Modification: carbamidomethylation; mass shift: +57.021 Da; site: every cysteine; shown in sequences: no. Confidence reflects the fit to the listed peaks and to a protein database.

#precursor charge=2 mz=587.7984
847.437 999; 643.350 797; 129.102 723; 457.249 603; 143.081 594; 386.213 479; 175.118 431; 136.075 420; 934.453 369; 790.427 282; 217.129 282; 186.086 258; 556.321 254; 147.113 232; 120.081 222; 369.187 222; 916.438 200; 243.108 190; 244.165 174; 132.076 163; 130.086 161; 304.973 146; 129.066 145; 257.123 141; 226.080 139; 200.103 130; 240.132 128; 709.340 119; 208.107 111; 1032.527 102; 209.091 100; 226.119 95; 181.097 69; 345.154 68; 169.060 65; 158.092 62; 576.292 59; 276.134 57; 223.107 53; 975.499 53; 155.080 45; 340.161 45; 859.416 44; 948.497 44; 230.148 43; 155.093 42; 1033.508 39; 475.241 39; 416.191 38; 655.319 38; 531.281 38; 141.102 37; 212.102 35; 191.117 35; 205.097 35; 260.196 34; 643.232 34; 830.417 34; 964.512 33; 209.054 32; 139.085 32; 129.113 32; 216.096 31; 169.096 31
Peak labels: 175.118 is y1 | 386.213 is y3 | 457.249 is y4 | 556.321 is y5 | 643.350 is y6 | 790.427 is y7 | 847.437 is y8 | 975.499 is y9 | 1032.527 is y10 | 143.081 is b2 | 200.103 is b3 | 158.092 is y1-17 | 369.187 is y3-17 | 830.417 is y8-17 | 129.066 is int AG | 141.102 is int AP-28 | 169.096 is int AP | 186.086 is int GQ | 205.097 is int GF | 212.102 is int PN | 243.108 is int GQG | 257.123 is int AGQ | 120.081 is Imm-F | 129.113 is Imm-R
Ranking:
- AAGQGFSVAPNR (0.99)
PTMs: none; Elemental formula: C50H79N17O16; Calculated mass: 1173.5891 Da; Mass error: -5.8 ppm; Matched intensity: 57%; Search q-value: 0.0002; Taxon: Mus musculus; Neutral mass: 1173.582 Da

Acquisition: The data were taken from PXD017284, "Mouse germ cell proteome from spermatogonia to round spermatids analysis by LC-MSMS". The sample was prepared from Mus musculus. Experimental condition: material: male germ cells; fraction: fraction 3. The digestion used trypsin. Which instrument and fragmentation? Q Exactive HF and HCD.